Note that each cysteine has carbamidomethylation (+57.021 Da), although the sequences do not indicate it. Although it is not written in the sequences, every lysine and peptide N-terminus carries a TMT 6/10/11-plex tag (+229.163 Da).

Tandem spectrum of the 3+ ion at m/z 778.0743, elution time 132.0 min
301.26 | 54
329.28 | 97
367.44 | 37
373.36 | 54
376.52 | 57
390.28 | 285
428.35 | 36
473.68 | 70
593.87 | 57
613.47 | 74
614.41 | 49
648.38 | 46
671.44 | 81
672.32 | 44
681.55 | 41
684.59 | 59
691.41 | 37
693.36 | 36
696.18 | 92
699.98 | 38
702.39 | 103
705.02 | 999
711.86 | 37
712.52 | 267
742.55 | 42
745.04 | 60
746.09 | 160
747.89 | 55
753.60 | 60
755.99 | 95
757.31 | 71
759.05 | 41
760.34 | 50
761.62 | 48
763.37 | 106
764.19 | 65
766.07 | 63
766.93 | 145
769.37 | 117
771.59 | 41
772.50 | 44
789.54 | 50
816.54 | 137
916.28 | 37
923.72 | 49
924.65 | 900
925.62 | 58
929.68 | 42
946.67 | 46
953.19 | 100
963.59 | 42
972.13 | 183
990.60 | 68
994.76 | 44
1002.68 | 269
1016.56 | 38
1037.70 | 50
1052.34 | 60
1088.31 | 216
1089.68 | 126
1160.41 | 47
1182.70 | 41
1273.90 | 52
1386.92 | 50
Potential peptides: {"VVGQVPDLPSCLPLTDNTR plus a sodium ion in place of a proton (+21.982 Da), site not determined": "90%"}
Source protein: Protein unc-45 homolog B (Unc45b, Q8CGY6) | Organism: Mus musculus
Marked peaks: 924.65 is y16(2+); 390.28 is y3; 1002.68 is y18(2+); 712.52 is b5; 972.13 is b16(2+); 816.54 is y7; 1089.68 is y9; 702.39 is b11(2+) or y6-NH3; 953.19 is y17(2+); 329.28 is b1; 613.47 is b4; 301.26 is a1; 1386.92 is y12; 946.67 is b7; 759.05 is b12(2+); 428.35 is b2

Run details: The sample was obtained from Mus musculus. Experimental condition: strain: Diversity Outbred; material: heart; mixed in run: 10 mice of ages 6, 12 and 18 months, both sexes. Digestion was done with trypsin. Instrument: Orbitrap Fusion; fragmentation: CID. Expect fragment mass errors of up to 0.5 m/z.